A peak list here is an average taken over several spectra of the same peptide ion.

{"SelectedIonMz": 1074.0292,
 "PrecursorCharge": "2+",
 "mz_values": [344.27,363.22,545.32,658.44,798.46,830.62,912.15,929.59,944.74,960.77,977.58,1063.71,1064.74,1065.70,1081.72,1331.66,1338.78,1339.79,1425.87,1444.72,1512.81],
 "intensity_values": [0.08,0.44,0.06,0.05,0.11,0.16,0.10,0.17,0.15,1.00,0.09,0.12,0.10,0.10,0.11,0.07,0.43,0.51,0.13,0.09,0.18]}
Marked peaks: y3 at 363.22, y8 at 944.74, y9 at 1081.72, y11 at 1338.78, y12 at 1425.87, y13 at 1512.81, y14²⁺ at 830.62, y15²⁺ at 912.15, y16²⁺ at 960.77, y9-H2O at 1063.71, y9-H2O isotope at 1064.74
First choice: INPYM(+15.99)SSPC(+57.02)HIELILSEK
How sure: confident, 99%
Formula: C94H151N23O30S2 | Monoisotopic mass: 2146.0439 Da | Source protein: Large ribosomal subunit protein uL22 (RPL17, O48557) | Residues: 137-154 | Taxon: Zea mays

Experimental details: The biological source of the sample is Zea mays. MS/MS fragmentation: HCD. Expect fragment mass errors of up to 0.5 m/z.